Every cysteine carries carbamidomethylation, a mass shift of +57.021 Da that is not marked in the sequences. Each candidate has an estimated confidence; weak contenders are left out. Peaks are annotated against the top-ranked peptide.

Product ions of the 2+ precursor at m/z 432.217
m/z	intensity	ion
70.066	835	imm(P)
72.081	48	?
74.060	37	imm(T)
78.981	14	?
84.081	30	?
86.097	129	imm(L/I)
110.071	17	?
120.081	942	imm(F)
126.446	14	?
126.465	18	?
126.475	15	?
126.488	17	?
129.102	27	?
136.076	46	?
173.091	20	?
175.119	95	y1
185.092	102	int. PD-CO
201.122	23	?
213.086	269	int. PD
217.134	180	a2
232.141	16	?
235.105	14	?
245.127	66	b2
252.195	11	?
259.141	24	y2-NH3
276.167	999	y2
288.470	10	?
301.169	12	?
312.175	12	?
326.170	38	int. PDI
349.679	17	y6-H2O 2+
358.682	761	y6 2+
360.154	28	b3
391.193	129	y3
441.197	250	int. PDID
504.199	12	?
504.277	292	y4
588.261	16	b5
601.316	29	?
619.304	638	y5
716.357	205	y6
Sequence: FPDIDTR
Certainty: firm
Elemental formula: C38H58N10O13
Calculated mass: 862.4185 Da
Bonds covered: 6 of 6
From protein: isopentenyl-diphosphate Delta-isomerase (SMACR_04800, A0A8S9A3L4)
Protein positions: 22-28
Taxon: Sordaria macrospora
Precursor neutral mass: 862.419 Da
Residues the ladder does not order: none

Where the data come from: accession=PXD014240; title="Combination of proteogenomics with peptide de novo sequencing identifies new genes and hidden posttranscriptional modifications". Sample species: Sordaria macrospora. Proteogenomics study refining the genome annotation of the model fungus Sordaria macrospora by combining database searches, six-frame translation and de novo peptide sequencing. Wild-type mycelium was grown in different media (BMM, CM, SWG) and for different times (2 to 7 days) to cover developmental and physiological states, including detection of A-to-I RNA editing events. Sample conditions: strain: R19027 (wild type); genotype: wild type; genome: PRJNA391581; material: mycelium; time: 7 days; medium: BMM liquid medium; method: trypsin digestion, pH 8. Digestion: trypsin.